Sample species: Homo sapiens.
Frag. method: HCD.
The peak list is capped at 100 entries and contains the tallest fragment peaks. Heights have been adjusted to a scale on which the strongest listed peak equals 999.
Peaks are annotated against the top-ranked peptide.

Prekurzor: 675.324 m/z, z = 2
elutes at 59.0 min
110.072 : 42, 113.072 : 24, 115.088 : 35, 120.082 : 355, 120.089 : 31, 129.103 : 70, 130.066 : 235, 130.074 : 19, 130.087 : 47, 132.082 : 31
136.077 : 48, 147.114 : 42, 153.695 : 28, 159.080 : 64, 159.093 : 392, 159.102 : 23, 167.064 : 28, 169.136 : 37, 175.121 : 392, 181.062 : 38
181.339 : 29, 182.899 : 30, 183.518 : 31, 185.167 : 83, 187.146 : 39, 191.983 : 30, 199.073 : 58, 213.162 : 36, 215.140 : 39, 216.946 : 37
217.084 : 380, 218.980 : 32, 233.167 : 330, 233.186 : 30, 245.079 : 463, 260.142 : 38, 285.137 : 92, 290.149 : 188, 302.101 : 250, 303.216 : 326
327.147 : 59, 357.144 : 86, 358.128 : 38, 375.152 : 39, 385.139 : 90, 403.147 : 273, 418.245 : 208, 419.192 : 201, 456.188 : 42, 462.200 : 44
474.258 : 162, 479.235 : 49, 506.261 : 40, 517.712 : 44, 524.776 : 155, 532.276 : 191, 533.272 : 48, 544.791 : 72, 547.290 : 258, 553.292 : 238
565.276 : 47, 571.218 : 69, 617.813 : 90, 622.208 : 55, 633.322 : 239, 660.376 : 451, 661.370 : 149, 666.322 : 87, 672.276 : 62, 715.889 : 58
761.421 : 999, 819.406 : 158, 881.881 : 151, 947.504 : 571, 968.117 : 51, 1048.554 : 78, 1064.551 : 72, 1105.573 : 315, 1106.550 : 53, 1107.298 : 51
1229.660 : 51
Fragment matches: 147.114 y1, 303.216 y2, 418.245 y3, 547.290 y4, 660.376 y5, 761.421 y6, 947.504 y7, 474.258 y7^2, 1048.554 y8, 524.776 y8^2, 1105.573 y9, 553.292 y9^2, 617.813 y10^2, 245.079 b2, 302.101 b3, 403.147 b4, 129.103 y1-H2O, 130.087 y1-NH3, 385.139 b4-H2O, 571.218 b5-H2O, 672.276 b6-H2O, 217.084 a2, 375.152 a4, 666.322 prec-H2O^2, 187.146 int. TL-CO, 215.140 int. TL, 159.093 imm(W)
Sequences that fit: {"DEGTWTLEDRK": 0.99}
Modifications: none | Elemental formula: C57H88N16O22 | Source protein: NudC domain-containing protein 2 (NUDCD2, Q8WVJ2) | Stretches of unproven order: none